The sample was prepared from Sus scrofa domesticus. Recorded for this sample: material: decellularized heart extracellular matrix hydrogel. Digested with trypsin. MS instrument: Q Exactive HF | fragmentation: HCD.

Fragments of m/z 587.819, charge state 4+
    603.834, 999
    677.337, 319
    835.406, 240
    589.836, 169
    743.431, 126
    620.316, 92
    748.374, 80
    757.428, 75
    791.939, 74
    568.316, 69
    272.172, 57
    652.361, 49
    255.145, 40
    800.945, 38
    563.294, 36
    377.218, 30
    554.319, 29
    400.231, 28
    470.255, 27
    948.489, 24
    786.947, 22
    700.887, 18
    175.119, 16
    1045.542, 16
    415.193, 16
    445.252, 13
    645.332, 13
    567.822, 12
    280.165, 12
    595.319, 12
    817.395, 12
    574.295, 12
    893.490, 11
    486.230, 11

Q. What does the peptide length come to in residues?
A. It has 22 residues.

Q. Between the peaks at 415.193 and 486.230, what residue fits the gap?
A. The peaks are 71.037 apart, matching alanine (A) with residue mass 71.037.

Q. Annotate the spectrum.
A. y1 (175.119) | y2-NH3 (255.145) | y2 (272.172) | y3 (400.231) | b3 (415.193) | b8++ (470.255) | b4 (486.230) | y4 (563.294) | b10++ (568.316) | b11-NH3++ (595.319) | b11++ (603.834) | y5 (620.316) | b12++ (652.361) | y6 (677.337) | b13++ (700.887) | y7 (748.374) | b14++ (757.428) | b15-H2O++ (791.939) | b15++ (800.945) | y8-H2O (817.395) | y8 (835.406) | b18++ (893.490) | y9 (948.489) | y10 (1045.542)

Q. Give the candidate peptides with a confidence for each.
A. REEAPSLRPVAPPISAGGYQPR 99%

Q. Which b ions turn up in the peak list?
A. b3, b4, b8, b10, b11, b12, b13, b14, b15 and b18.